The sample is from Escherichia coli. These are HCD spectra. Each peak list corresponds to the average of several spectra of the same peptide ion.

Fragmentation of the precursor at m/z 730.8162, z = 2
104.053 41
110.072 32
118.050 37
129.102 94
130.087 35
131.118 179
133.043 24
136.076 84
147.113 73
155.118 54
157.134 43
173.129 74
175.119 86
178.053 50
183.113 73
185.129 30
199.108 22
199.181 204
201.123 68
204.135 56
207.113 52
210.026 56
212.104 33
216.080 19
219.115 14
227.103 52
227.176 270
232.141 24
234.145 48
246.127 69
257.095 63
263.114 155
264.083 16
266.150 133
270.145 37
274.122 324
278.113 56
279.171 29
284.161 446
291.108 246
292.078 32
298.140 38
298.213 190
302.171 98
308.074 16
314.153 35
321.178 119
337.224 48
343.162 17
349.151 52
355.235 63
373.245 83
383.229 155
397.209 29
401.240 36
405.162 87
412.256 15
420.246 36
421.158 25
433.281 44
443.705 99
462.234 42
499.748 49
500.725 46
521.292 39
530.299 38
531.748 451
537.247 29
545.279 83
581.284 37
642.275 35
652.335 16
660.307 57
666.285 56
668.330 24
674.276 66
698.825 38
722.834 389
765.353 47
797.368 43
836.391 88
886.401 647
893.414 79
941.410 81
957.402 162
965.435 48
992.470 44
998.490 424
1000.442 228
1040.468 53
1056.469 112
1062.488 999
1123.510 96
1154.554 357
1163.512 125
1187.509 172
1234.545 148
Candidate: LC(cam)MVC(cam)EM(ox)TVSSK 90%
PTMs: carbamidomethylation on C2, carbamidomethylation on C5 and oxidation on M7
Protein match: Ribonuclease R (rnr, P21499)
Protein positions: 351-362
Order taken from the database: none
Assigned peaks:
ion	m/z
Imm-M	104.053
y1-H2O	129.102
y1-NH3	130.087
Imm-C(cam)	133.043
y1	147.113
y2	234.145
a2	246.127
b2	274.122
y3	321.178
b3	405.162
y4	420.246
y5	521.292
y11-CH4SO++	642.275
y6	668.330
y11++	674.276
p-CH4SO++	698.825
y7	797.368
y8-CH4SO	893.414
y8	957.402
y9-CH4SO	992.470
y9	1056.469
y10-CH4SO	1123.510
y10	1187.509